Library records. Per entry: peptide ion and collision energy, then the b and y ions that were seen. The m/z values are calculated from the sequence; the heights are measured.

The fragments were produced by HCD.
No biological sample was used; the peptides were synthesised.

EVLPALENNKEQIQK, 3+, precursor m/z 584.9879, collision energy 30
(147.113,10) <y1>
(229.118,18) <b2>
(275.171,8) <y2>
(342.202,2) <b3>
(388.255,5) <y3>
(444.251,2) <y7++>
(501.272,2) <y8++>
(516.314,5) <y4>
(565.794,2) <y9++>
(622.336,11) <y10++>
(645.357,9) <y5>
(657.854,5) <y11++>
(706.381,100) <y12++>
(762.923,19) <y13++>
(887.495,3) <y7>
(1001.537,7) <y8>
(1130.580,6) <y9>
(1243.664,4) <y10>
(1314.701,2) <y11>

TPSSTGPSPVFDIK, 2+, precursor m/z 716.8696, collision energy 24
(147.113,32) <y1>
(199.108,49) <b2>
(260.197,91) <y2>
(286.140,20) <b3>
(373.172,29) <b4>
(375.224,21) <y3>
(451.753,6) <y8++>
(474.219,38) <b5>
(480.263,4) <y9++>
(522.292,27) <y4>
(530.787,10) <y10++>
(531.241,29) <b6>
(574.303,2) <y11++>
(617.819,16) <y12++>
(621.361,2) <y5>
(666.346,100) <y13++>
(715.326,15) <b8>
(718.413,26) <y6>
(805.445,5) <y7>
(902.498,62) <y8>
(911.447,13) <b10>
(959.520,73) <y9>
(1058.515,4) <b11>
(1060.567,33) <y10>
(1147.599,21) <y11>
(1173.542,33) <b12>
(1234.631,28) <y12>
(1286.626,9) <b13>
(1331.684,1) <y13>

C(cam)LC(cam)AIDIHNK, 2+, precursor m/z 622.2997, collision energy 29
(147.113,7) <y1>
(261.156,25) <y2>
(274.122,47) <b2>
(398.215,36) <y3>
(434.153,38) <b3>
(485.742,16) <y8++>
(505.190,16) <b4>
(511.299,27) <y4>
(542.284,7) <y9++>
(549.247,4) <b9++>
(618.274,4) <b5>
(626.326,36) <y5>
(733.301,5) <b6>
(739.410,31) <y6>
(810.447,49) <y7>
(846.385,2) <b7>
(970.477,100) <y8>
(983.444,5) <b8>
(1083.562,5) <y9>

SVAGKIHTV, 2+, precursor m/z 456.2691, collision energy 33
(110.071,7) <H immonium>
(118.086,3) <y1>
(187.108,72) <b2>
(219.134,16) <y2>
(258.145,6) <b3>
(327.700,9) <y6++>
(356.193,48) <y3>
(363.219,30) <y7++>
(397.730,4) <b8++>
(412.753,7) <y8++>
(469.277,11) <y4>
(556.345,4) <b6>
(597.372,6) <y5>
(654.393,33) <y6>
(693.404,6) <b7>
(725.430,100) <y7>

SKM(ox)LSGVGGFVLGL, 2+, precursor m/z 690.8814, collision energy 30
(132.102,72) <y1>
(189.123,85) <y2>
(216.134,12) <b2>
(302.207,53) <y3>
(417.213,8) <b9++>
(476.254,17) <b4>
(490.747,29) <b10++>
(540.281,22) <b11++>
(563.286,17) <b5>
(620.307,10) <b6>
(625.334,10) <b13++>
(719.376,41) <b7>
(776.397,10) <b8>
(833.419,30) <b9>
(980.487,84) <b10>
(1079.555,100) <b11>
(1192.639,22) <b12>
(1249.661,10) <b13>

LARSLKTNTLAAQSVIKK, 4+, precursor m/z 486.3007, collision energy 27
(147.113,15) <y1>
(275.208,23) <y2>
(287.700,15) <y5++>
(351.729,8) <y6++>
(387.248,15) <y7++>
(388.292,46) <y3>
(390.572,8) <b11+++>
(414.251,8) <b12+++>
(422.766,8) <y8++>
(479.308,8) <y9++>
(485.947,31) <b14+++>
(487.360,31) <y4>
(493.293,62) <b9++>
(529.832,8) <y10++>
(541.346,23) <b5>
(549.835,31) <b10++>
(574.392,100) <y5>
(585.354,62) <b11++>
(586.854,8) <y11++>
(620.872,69) <b12++>
(637.377,8) <y12++>
(669.441,15) <b6>
(684.902,15) <b13++>
(702.451,15) <y6>
(728.418,15) <b14++>
(773.488,8) <y7>

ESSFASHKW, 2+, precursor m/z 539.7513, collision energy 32
(205.097,34) <y1>
(217.082,17) <b2>
(304.114,7) <b3>
(314.664,10) <y5++>
(333.192,74) <y2>
(388.198,30) <y6++>
(431.714,30) <y7++>
(437.706,8) <b8++>
(470.251,41) <y3>
(475.230,31) <y8++>
(557.283,65) <y4>
(628.320,100) <y5>
(775.389,44) <y6>
(862.421,53) <y7>
(874.405,24) <b8>
(949.453,15) <y8>